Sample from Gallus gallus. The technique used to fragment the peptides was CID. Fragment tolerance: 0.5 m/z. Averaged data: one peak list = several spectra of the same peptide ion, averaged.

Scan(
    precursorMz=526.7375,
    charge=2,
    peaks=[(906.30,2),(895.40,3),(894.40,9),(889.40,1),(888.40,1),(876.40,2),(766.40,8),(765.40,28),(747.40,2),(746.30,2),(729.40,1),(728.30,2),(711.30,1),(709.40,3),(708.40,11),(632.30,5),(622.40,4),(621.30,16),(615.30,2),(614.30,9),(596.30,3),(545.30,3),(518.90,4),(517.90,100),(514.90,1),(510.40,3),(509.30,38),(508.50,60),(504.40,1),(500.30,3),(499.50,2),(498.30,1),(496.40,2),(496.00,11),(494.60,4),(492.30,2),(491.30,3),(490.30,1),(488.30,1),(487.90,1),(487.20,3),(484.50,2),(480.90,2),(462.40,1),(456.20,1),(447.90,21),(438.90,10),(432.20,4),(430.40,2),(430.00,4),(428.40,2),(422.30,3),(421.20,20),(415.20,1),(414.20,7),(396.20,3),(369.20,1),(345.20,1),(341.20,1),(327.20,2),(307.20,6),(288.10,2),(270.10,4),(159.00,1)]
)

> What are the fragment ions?
b3-H2O at 270.10; y2 at 307.20; b4-H2O at 327.20; b5-H2O at 414.20; b5-H2O iso1 at 415.20; y3 at 421.20; y3 iso1 at 422.30; b5 at 432.20; y8-H2O^2+ at 438.90; y8^2+ at 447.90; y4-NH3 at 491.30; parent-H2O^2+ at 517.90; b6 at 545.30; b7-H2O at 614.30; b7-H2O iso1 at 615.30; y5 at 621.30; y5 iso1 at 622.40; b7 at 632.30; y6 at 708.40; y6 iso1 at 709.40; b8-H2O at 728.30; y7-H2O at 747.40; y7 at 765.40; y7 iso1 at 766.40; y8 at 894.40; y8 iso1 at 895.40

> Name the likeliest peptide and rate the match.
1) GTEGSLSNC[+57.0215]K, probability 0.99

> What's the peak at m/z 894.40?
The ion at m/z 894.40 is y8, corresponding to the last 8 residues (EGSLSNCK), charge 1+.